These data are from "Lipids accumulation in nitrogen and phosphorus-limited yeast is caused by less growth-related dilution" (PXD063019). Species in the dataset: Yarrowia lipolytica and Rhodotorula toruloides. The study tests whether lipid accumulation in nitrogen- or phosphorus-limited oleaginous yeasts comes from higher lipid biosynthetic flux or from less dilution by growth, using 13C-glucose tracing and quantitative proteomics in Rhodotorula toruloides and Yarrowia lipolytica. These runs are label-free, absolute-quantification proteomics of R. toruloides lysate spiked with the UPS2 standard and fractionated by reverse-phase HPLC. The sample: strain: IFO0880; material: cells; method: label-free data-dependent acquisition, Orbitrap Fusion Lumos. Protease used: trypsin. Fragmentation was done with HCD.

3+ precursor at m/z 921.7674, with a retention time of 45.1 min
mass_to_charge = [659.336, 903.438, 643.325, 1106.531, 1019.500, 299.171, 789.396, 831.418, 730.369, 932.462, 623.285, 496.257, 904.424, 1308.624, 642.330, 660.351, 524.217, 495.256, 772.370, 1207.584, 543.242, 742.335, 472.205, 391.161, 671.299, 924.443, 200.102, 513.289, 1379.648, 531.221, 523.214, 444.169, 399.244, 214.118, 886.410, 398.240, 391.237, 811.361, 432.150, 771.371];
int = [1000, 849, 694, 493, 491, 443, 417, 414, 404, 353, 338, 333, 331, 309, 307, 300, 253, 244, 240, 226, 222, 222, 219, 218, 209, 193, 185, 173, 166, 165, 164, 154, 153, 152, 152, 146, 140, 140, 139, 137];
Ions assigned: 200.102 is internal AQ | 214.118 is internal AAA | 299.171 is internal LGGA | 472.205 is b5 | 543.242 is b6 | 659.336 is y7 | 671.299 is b7 | 730.369 is y8 | 742.335 is b8 | 811.361 is b9-18 | 831.418 is y9 | 924.443 is b10-18 | 932.462 is y10 | 1019.500 is y11 | 1106.531 is y12 | 1207.584 is y13 | 1308.624 is y14 | 1379.648 is y15
Proposed peptides:
1) VDDAAAQASLGGADAAATTSSTTAPTGDAAK (very likely, 90%)
PTMs: none | Elemental formula: C111H183N33O49 | Error: -1.4 ppm | Protein: BY PROTMAP: gi|472581270|gb|EMS19014.1| protein phosphatase [Rhodosporidium toruloides NP11] gi|647399928|emb|CDR44912.1| RHTO0S10e03092g1_1 [Rhodosporidium toruloides] (FGENESH: predicted gene_6.273, A0A0K3CG44) | Residues: 97-127 | Protein's organism: Rhodotorula toruloides | Observed mass: 2762.280 Da